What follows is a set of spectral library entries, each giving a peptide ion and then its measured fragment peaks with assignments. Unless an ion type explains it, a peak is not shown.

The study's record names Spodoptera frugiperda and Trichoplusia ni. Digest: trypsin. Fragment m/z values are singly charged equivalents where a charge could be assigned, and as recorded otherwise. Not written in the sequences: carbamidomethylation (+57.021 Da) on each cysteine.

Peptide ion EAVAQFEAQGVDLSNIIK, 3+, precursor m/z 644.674
120.08:0.20 (immonium F)
129.10:0.09 (y1-H2O)
147.11:0.08 (y1)
183.08:0.08 (b2-H2O)
200.10:0.23 (internal AQ)
201.09:0.18 (b2)
201.12:0.08 (internal LS)
202.08:0.09 (internal SN)
228.13:0.08 (internal NI)
282.15:0.17 (b3-H2O)
315.17:0.23 (internal LSN)
353.18:0.10 (b4-H2O)
476.21:0.07 (internal AQFE)
481.24:0.17 (b5-H2O)
499.26:0.10 (b5)
574.36:0.17 (y5)
646.32:0.08 (b6)
687.45:0.10 (y6)
802.47:1.00 (y7)
901.54:0.09 (y8)
958.56:0.87 (y9)
1157.65:0.09 (y11)
Match probability: 0.99

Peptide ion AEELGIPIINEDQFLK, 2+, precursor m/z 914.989
173.09:0.03 (a2)
183.15:0.04 (internal IP-CO)
201.09:0.11 (b2)
211.14:0.03 (internal IP)
243.13:0.02 (internal EL)
259.09:0.03 (internal EE)
300.16:0.04 (internal ELG)
330.13:0.11 (b3)
443.21:0.02 (b4)
472.24:0.04 (a5)
482.23:0.03 (b5-H2O)
500.24:0.12 (b5)
535.32:0.04 (y4)
567.32:0.03 (internal PIINE)
585.32:0.04 (a6)
613.32:0.02 (b6)
650.35:0.03 (y5)
682.34:0.05 (internal PIINED)
779.39:0.02 (y6)
893.44:0.09 (y7)
1006.52:0.10 (y8)
1119.60:0.03 (y9)
1198.64:0.05 (y10-H2O)
1216.66:1.00 (y10)
1329.74:0.02 (y11)
1386.77:0.09 (y12)
Match probability: 0.99